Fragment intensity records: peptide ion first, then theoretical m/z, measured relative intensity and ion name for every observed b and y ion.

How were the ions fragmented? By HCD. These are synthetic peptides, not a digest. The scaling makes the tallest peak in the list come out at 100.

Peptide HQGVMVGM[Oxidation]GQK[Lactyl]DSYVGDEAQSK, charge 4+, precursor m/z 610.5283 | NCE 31
147.113, 13 (y1) | 211.611, 13 (b4(2+)) | 234.145, 42 (y2) | 266.125, 9 (b2) | 277.131, 5 (b5(2+)) |
323.146, 7 (b3) | 355.176, 7 (b7(2+)) | 362.203, 19 (y3) | 417.204, 17 (y8(2+)) | 422.215, 62 (b4) |
433.241, 15 (y4) | 498.735, 1 (y9(2+)) | 542.251, 4 (y10(2+)) | 553.255, 30 (b5) | 569.261, 44 (b15(3+)) |
621.292, 9 (b11(2+)) | 652.324, 40 (b6) | 677.310, 17 (y6) | 693.303, 2 (b19(3+)) | 699.823, 5 (y12(2+)) |
709.345, 16 (b7) | 722.321, 16 (b13(2+)) | 725.330, 13 (y20(3+)) | 734.332, 100 (y7) | 763.852, 7 (y13(2+)) |
792.363, 5 (y14(2+)) | 833.400, 29 (y8) | 856.380, 8 (b8) | 894.391, 2 (y16(2+)) | 913.402, 2 (b9) |
1041.460, 6 (b10) | 1083.495, 5 (y10) | 1198.522, 6 (y11) | 1241.577, 5 (b11) | 1398.638, 5 (y12) |
1443.635, 1 (b13) | 1583.718, 1 (y14) | 1606.699, 1 (b14)